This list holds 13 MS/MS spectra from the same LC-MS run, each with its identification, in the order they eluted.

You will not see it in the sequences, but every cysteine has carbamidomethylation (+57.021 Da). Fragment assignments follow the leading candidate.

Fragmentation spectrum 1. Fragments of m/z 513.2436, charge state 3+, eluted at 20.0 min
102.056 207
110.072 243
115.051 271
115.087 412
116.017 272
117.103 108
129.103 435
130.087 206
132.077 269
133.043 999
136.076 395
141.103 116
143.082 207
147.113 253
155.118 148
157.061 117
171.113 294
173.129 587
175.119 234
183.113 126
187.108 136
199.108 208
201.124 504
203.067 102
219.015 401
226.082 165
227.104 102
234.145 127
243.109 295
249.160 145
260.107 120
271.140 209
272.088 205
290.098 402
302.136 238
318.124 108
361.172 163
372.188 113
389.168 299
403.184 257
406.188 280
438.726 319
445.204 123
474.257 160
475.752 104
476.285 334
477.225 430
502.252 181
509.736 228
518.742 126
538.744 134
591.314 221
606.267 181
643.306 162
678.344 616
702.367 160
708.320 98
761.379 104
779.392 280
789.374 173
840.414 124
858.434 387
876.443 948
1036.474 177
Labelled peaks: y1 147.113 | y2 234.145 | y3 476.285 | y4 591.314 | y5 678.344 | y6 779.392 | y7 876.443 | y7²⁺ 438.726 | y8 1036.474 | y8²⁺ 518.742 | b2 201.124 | b4 403.184 | b5 502.252 | y1-H2O 129.103 | y1-NH3 130.087 | y6-H2O 761.379 | y7-H2O 858.434 | y8-H2O²⁺ 509.736 | b2-H2O 183.113 | a2 173.129 | a5 474.257 | int SSD-H2O 272.088 | int SSD 290.098 | int SDV 302.136 | int SSDV 389.168 | int SDK[GG] 445.204 | int PTSDK[GG] 643.306 | C(cam) immonium 133.043
Match: LSSDVCPTSDK[GG]SK (very strong, 99%)

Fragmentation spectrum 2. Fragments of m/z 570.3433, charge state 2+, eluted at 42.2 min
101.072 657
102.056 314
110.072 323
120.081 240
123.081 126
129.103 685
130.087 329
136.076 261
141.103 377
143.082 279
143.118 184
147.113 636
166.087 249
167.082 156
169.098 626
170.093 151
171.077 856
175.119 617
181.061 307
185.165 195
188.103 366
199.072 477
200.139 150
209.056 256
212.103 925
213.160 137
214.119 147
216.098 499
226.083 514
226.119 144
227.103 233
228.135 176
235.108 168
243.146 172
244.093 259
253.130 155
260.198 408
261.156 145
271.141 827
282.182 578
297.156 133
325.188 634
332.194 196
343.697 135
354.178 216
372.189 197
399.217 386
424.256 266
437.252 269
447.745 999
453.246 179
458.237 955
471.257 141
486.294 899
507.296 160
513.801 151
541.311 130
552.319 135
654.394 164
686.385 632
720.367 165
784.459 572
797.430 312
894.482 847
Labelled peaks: y1 147.113 | y2 260.198 | y4 486.294 | y7 784.459 | y8²⁺ 513.801 | b4 541.311 | b5 654.394 | y1-H2O 129.103 | y1-NH3 130.087 | Q immonium 101.072 | E immonium 102.056
Match: LK[GG]GQIPEIK (strong, 90%)

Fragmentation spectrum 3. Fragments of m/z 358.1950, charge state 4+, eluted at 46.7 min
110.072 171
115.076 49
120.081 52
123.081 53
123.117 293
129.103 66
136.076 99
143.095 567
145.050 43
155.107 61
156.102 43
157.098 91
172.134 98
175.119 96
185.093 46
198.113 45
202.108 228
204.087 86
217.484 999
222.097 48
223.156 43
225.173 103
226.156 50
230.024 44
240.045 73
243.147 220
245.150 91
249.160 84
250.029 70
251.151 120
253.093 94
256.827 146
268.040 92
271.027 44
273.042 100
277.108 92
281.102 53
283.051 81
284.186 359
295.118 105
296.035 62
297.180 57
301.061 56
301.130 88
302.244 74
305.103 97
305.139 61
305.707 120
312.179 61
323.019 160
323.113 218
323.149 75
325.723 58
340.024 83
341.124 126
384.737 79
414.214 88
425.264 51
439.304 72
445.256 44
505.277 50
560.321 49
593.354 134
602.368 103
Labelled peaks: y1 175.119 | y2 312.179 | y3 425.264 | y5 593.354 | y5²⁺ 297.180 | b2 185.093 | y7-H2O²⁺ 414.214 | a2 157.098 | H immonium 110.072
Match: SPSSLLHDPALHR (strong, 90%)

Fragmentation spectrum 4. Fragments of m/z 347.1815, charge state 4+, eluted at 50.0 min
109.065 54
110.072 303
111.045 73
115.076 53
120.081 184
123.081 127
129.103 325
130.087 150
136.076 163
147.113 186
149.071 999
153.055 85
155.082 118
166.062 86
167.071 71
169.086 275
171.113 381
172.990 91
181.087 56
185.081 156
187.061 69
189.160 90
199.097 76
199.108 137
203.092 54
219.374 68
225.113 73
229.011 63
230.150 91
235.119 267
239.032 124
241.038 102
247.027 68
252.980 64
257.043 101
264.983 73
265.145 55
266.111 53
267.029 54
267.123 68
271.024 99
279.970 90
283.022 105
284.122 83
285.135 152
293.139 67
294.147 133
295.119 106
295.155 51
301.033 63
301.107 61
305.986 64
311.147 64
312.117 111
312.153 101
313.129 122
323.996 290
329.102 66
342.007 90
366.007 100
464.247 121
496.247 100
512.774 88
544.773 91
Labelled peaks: y1 147.113 | y2 294.147 | y7²⁺ 496.247 | y8²⁺ 544.773 | y1-H2O 129.103 | y1-NH3 130.087 | y2-CH4SO 230.150 | y7-CH4SO²⁺ 464.247 | y8-CH4SO²⁺ 512.774 | H immonium 110.072 | F immonium 120.081 | Y immonium 136.076
Match: VPTPHFHYIM[Oxidation]K (strong, 90%)

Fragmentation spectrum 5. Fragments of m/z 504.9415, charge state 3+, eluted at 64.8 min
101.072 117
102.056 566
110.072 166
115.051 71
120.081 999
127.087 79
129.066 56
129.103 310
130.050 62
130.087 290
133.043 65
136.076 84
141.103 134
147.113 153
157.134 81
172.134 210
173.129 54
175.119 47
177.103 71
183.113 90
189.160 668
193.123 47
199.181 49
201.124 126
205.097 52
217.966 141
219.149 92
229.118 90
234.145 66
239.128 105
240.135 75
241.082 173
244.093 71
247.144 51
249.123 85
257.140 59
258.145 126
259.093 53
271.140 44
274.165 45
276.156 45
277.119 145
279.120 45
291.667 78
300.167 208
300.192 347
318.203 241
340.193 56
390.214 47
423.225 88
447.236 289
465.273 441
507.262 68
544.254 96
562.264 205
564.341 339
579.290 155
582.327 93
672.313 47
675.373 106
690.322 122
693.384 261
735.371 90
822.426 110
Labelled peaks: y1 147.113 | y2 234.145 | y4 507.262 | y6 735.371 | y10²⁺ 579.290 | b4 582.327 | b4²⁺ 291.667 | b5²⁺ 340.193 | b7²⁺ 447.236 | y1-H2O 129.103 | y1-NH3 130.087 | E immonium 102.056 | C(cam) immonium 133.043
Match: LK[GG]EPPVDICLSK (strong, 90%)

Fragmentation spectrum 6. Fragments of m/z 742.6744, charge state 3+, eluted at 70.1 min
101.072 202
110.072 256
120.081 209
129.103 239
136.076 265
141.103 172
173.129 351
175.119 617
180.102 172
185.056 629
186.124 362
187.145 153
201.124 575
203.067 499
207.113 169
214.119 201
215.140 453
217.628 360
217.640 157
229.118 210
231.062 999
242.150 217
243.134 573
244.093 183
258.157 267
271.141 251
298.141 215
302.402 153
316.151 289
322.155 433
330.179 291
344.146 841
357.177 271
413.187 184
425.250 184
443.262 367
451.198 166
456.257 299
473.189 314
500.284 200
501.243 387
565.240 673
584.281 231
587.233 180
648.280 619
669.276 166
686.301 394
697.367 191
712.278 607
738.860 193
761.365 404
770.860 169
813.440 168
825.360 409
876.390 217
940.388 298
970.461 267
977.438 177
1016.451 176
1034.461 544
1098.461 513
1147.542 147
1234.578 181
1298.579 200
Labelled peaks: y1 175.119 | y2 322.155 | y3 451.198 | y4 565.240 | y5 712.278 | y6 825.360 | y6²⁺ 413.187 | y7 940.388 | y9 1098.461 | y11 1298.579 | y12²⁺ 770.860 | b2 231.062 | b3 344.146 | b4 473.189 | b5 587.233 | b6 686.301 | y2-CH4SO 258.157 | y4-CH4SO 501.243 | y5-CH4SO 648.280 | y6-CH4SO 761.365 | y7-CH4SO 876.390 | y8-CH4SO 977.438 | y9-CH4SO 1034.461 | y10-CH4SO 1147.542 | y11-CH4SO 1234.578 | y12-CH4SO²⁺ 738.860 | b6-NH3 669.276 | a2 203.067 | a3 316.151 | int LEN 357.177 | int K[GG]SL-H2O 425.250 | int K[GG]SL 443.262 | int NVK[GG] 456.257 | int K[GG]SLG 500.284
Match: DDLENVK[GG]SLGTDLM[Oxidation]NEM[Oxidation]R (very strong, 99%)

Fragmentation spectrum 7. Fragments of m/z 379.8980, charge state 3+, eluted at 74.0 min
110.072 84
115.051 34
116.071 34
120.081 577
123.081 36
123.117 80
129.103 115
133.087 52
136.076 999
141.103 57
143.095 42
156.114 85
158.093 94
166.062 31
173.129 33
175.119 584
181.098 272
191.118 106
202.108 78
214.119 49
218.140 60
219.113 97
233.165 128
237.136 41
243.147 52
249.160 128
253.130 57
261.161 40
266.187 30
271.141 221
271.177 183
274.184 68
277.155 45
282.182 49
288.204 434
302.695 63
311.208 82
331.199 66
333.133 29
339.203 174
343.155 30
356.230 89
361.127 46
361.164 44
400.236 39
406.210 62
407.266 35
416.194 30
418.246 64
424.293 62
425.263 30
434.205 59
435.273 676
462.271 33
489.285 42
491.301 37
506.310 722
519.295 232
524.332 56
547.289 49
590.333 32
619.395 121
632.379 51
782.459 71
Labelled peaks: y1 175.119 | y2 288.204 | y3 435.273 | y3²⁺ 218.140 | y4 506.310 | y5 619.395 | y6 782.459 | b2 356.230 | b3 519.295 | b4 632.379 | y1-NH3 158.093 | y2-NH3 271.177 | y3-NH3 418.246 | y4-NH3 489.285 | b2-NH3 339.203 | a3 491.301 | int AF-CO 191.118 | int AF 219.113 | int FL-CO 233.165 | int YL-CO 249.160 | int FL 261.161 | int YL 277.155 | int K[GG]Y 406.210 | int K[GG]YLA 590.333 | F immonium 120.081 | Y immonium 136.076
Match: LK[GG]YLAFLR (very strong, 99%)

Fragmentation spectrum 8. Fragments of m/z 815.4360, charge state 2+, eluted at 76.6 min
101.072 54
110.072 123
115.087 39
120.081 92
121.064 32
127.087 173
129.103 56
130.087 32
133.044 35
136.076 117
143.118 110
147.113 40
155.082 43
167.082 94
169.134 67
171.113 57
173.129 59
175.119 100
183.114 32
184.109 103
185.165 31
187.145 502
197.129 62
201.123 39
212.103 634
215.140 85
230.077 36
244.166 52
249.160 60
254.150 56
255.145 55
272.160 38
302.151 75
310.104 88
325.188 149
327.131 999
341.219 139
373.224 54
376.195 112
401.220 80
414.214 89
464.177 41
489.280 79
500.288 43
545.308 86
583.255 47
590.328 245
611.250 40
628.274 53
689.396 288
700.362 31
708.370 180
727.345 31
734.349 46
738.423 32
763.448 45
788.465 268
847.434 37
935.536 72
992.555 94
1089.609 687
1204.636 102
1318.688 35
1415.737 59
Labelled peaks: y1 175.119 | y3 376.195 | y4 489.280 | y5 590.328 | y6 689.396 | y7 788.465 | y8 935.536 | y9 992.555 | y10 1089.609 | y10²⁺ 545.308 | y11 1204.636 | y12 1318.688 | y13 1415.737 | y13²⁺ 708.370 | b2 215.140 | b2-H2O 197.129 | a2 187.145 | int PG-CO 127.087 | int PG 155.082 | int VT-CO 173.129 | int VT-H2O 183.114 | int PN-CO 184.109 | int VT 201.123 | int PN 212.103 | int ND 230.077 | int PGF 302.151 | int IPN 325.188 | int PND 327.131 | int PGFV 401.220 | int PGFVV 500.288 | int PNDPGF 628.274 | F immonium 120.081
Match: TIPNDPGFVVTLSNR (very strong, 99%)

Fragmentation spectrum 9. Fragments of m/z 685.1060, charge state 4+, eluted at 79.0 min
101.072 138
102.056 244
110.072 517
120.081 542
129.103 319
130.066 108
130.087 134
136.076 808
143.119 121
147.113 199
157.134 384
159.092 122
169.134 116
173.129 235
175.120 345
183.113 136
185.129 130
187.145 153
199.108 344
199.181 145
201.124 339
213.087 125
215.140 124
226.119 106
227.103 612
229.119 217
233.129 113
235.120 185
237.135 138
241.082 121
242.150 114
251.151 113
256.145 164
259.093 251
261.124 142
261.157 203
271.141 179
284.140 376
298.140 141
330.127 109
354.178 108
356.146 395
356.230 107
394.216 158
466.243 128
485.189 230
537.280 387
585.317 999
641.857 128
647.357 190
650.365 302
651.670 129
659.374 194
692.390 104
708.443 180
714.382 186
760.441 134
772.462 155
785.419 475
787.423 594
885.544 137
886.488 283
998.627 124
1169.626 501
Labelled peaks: y1 175.120 | y3 466.243 | y4 537.280 | y5 650.365 | y6 787.423 | y6²⁺ 394.216 | y7 886.488 | y9 1169.626 | y9²⁺ 585.317 | y10²⁺ 641.857 | y16³⁺ 651.670 | b2 356.230 | b6 714.382 | b7 785.419 | int EAP 298.140 | int PEE 356.146 | int PEEE 485.189 | Q immonium 101.072 | E immonium 102.056 | H immonium 110.072 | Y immonium 136.076 | W immonium 159.092
Match: LK[GG]AASEAPEEEVSLPWVHLAYQR (very strong, 99%)

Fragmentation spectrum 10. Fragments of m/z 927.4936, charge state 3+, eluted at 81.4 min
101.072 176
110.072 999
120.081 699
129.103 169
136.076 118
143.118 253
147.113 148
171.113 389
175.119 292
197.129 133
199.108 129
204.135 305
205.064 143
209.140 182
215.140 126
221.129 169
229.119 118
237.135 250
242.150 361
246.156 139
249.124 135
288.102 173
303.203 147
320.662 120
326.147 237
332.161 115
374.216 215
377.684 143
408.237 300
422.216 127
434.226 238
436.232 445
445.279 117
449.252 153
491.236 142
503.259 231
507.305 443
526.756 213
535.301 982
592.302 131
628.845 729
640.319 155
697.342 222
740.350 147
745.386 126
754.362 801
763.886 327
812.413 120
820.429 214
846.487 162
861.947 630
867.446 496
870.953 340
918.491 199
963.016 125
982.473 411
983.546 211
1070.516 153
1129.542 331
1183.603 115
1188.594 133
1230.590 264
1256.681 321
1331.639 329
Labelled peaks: y1 147.113 | y2 204.135 | y3 303.203 | y5 445.279 | y11 1256.681 | y11²⁺ 628.845 | b3 326.147 | b11 1070.516 | b12 1183.603 | b12²⁺ 592.302 | y1-H2O 129.103 | b10-H2O²⁺ 491.236 | b11-H2O²⁺ 526.756 | int VAA 242.150 | int PK[GG]NCVV 812.413 | H immonium 110.072
Match: TSHLSDTGISALVEIPK[GG]NCVVAAVGK (strong, 90%)
Further peaks fit a co-eluting peptide: LGQHVPTLHPTSEELTIAGM[Oxidation]TFTTFDLGGHEQAR [z=4] - b2 171.113 | y1 175.119 | y2 246.156 | y3 374.216 | b4 436.232 | y4 503.259 | b5 535.301 | y5 640.319 | y6 697.342 | y7 754.362 | b8 846.487 | y8 867.446 | y9 982.473 | b9 983.546 | y10 1129.542 | y11 1230.590 | y12 1331.639

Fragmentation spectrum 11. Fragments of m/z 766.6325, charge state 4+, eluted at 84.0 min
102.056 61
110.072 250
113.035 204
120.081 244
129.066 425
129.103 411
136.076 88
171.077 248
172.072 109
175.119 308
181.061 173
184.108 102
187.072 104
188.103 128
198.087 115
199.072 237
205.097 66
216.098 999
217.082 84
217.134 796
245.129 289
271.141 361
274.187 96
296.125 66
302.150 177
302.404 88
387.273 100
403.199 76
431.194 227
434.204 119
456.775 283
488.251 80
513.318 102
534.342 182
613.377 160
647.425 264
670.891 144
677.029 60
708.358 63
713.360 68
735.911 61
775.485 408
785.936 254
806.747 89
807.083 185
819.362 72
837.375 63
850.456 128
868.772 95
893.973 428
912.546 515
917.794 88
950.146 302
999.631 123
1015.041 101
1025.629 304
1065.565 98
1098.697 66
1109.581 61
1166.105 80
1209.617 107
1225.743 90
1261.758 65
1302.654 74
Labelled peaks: y1 175.119 | y2 274.187 | y3 387.273 | y4 534.342 | y5 647.425 | y6 775.485 | y7 912.546 | y7²⁺ 456.775 | y8 1025.629 | y8²⁺ 513.318 | y10 1225.743 | y10²⁺ 613.377 | y11²⁺ 670.891 | y13²⁺ 785.936 | y14²⁺ 850.456 | y15²⁺ 893.973 | y16²⁺ 1015.041 | y16³⁺ 677.029 | y17²⁺ 1065.565 | y20²⁺ 1166.105 | y21²⁺ 1209.617 | y21³⁺ 806.747 | y23²⁺ 1302.654 | y23³⁺ 868.772 | y24³⁺ 917.794 | y25³⁺ 950.146 | b2 216.098 | b2-H2O 198.087 | b2-NH3 199.072 | b3-NH3 296.125 | a2 188.103 | int GE 187.072 | int FG 205.097 | int ES 217.082 | int PF-CO 217.134 | int PF 245.129 | int PFG 302.150 | int PFGE 431.194 | int GSTK[GG] 488.251 | E immonium 102.056 | H immonium 110.072 | F immonium 120.081 | y21³⁺ iso1 807.083
Match: TNPFGESGGSTK[GG]SETEDSILHQLFIVR (very strong, 99%)

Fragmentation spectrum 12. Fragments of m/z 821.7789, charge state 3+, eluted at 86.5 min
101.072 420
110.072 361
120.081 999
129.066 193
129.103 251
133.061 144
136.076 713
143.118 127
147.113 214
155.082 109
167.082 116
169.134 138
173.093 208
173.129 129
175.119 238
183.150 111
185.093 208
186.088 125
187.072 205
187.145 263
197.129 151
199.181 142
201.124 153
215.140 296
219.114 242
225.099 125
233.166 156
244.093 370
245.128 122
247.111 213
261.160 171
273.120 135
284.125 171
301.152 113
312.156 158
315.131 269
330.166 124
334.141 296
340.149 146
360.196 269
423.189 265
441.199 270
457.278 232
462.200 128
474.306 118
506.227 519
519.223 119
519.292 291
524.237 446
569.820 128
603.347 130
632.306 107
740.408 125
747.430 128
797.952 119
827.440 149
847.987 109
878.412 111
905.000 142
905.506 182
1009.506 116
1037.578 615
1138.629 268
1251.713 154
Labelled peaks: y1 175.119 | y4 474.306 | y5 603.347 | y6 740.408 | y7 827.440 | y9 1037.578 | y9²⁺ 519.292 | y10 1138.629 | y10²⁺ 569.820 | y11 1251.713 | y12²⁺ 747.430 | y13²⁺ 797.952 | y15²⁺ 905.000 | b3 340.149 | b4 441.199 | y2-NH3 245.128 | y4-NH3 457.278 | b4-H2O 423.189 | b5-H2O 524.237 | a3 312.156 | int DLT 330.166 | Q immonium 101.072 | H immonium 110.072 | y15²⁺ iso1 905.506
Match: [Gln->pyro-Glu]-QDLTTLDVTK[GG]LTPLSHEVISR (very strong, 99%)

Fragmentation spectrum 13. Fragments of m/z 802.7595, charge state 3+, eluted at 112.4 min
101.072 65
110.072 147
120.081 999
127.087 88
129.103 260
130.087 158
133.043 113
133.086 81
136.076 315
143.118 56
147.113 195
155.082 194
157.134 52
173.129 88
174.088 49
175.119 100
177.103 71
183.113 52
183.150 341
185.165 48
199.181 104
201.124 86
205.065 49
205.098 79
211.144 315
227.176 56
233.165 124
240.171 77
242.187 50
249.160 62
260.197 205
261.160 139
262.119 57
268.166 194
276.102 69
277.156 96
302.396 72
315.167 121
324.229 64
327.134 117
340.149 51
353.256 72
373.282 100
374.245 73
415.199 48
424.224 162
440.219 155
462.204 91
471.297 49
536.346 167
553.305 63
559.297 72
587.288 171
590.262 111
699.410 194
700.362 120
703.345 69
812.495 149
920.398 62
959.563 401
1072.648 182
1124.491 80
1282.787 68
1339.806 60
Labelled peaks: y1 147.113 | y2 260.197 | y3 373.282 | y4 536.346 | y5 699.410 | y6 812.495 | y7 959.563 | y8 1072.648 | y10 1282.787 | y11 1339.806 | b3 315.167 | b4 462.204 | b6 590.262 | b7 703.345 | b9 920.398 | b11 1124.491 | y1-H2O 129.103 | y1-NH3 130.087 | y2-H2O 242.187 | a2 174.088 | int GP-CO 127.087 | int GP 155.082 | int SL-CO 173.129 | int GF-CO 177.103 | int SL-H2O 183.113 | int PL-CO 183.150 | int LI-CO 199.181 | int SL 201.124 | int M[Oxidation]G 205.065 | int GF 205.098 | int PL 211.144 | int LI 227.176 | int IF-CO 233.165 | int IY-CO 249.160 | int IF 261.160 | int GFG 262.119 | int GPL 268.166 | int M[Oxidation]GA 276.102 | int IY 277.156 | int PLI 324.229 | int YY 327.134 | int LIF 374.245 | int FIY 424.224 | int IYY 440.219 | int PLIF 471.297 | int IYYI 553.305 | int FIYY 587.288 | F immonium 120.081 | C(cam) immonium 133.043 | Y immonium 136.076
Match: NSLM[Oxidation]GALCGFGPLIFIYYIIK (very strong, 99%)

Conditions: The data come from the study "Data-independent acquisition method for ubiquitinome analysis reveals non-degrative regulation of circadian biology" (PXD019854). The sample was taken from Homo sapiens. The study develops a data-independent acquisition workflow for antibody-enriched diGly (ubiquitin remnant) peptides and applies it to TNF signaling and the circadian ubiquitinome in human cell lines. Sample conditions: strain: U2OS; material: cells; treatment: MG132 (proteasome inhibitor); dose: 10 µM; time: 4 h; medium: DMEM with 10% fetal bovine serum; extract: diGly (K-ε-GG) antibody enrichment; fraction: pool P1. Digestion was done with trypsin. The peptide ions were fragmented by HCD; the mass spectrometer was Q Exactive.